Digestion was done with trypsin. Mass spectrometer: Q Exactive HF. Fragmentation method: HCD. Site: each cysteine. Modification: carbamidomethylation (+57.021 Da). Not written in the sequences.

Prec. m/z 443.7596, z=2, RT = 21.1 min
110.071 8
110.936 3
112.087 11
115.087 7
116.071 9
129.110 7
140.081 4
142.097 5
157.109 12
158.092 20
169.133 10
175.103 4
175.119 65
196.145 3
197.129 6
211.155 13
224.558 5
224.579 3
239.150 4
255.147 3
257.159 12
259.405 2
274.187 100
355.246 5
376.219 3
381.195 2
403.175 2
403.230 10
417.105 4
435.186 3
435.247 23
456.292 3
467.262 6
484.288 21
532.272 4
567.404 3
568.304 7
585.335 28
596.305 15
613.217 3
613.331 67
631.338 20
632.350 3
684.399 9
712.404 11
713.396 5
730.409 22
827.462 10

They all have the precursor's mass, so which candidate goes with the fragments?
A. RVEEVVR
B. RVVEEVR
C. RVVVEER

It's B: RVVEEVR. Matched b and y ions by option: 6 for A, 10 for B and 6 for C.

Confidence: very high, 99%
Ion assignments: y1 175.119; y2 274.187; y3 403.230; y4 532.272; y5 631.338; y6 730.409; b3 355.246; b4 484.288; b5 613.331; b6 712.404; y1-H2O 157.109; y1-NH3 158.092; y2-NH3 257.159; b2-NH3 239.150; b4-NH3 467.262; b5-NH3 596.305; a4 456.292; a5 585.335; a6 684.399; prec-NH3²⁺ 435.247; imm. R-NH3 112.087